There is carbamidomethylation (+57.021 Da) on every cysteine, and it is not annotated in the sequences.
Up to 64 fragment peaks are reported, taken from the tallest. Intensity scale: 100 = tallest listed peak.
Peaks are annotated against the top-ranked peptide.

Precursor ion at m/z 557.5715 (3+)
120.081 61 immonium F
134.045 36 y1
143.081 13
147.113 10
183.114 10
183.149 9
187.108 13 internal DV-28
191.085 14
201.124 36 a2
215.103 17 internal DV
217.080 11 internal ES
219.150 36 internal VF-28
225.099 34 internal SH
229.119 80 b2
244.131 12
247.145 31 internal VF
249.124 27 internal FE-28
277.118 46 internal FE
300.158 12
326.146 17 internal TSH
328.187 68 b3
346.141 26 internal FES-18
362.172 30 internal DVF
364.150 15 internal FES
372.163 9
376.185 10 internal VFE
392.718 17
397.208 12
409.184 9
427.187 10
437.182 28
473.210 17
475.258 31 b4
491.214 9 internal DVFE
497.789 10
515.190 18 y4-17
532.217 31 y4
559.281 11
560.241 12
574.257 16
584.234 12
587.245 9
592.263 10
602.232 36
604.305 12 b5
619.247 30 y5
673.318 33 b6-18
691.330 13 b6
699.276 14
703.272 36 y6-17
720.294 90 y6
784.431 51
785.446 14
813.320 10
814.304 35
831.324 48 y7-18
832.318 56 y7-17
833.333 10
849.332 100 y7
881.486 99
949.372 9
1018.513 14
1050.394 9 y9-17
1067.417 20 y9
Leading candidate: LDVFESMETSHFND
Conf.: secure, 99%
Explained intensity: 67%
Cleavages seen: 10 of 13
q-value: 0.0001
From protein: Uncharacterized protein C05D11.1-like (LOC113501061, A0A7E5WAX2)
Position in protein: 991-1004
Taxon: Trichoplusia ni
Measured neutral mass: 1669.693 Da

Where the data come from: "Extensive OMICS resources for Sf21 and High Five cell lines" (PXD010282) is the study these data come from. The study's record names Spodoptera frugiperda and Trichoplusia ni. Conditions of this sample: strain: High Five; material: cells; extract: tryptic peptides, high pH reversed-phase prefractionated; method: MaxQuant Andromeda peak list, HCD FTMS. Digestion enzyme: trypsin. Processing: isotope clusters collapsed and converted to charge 1; other peaks left as measured.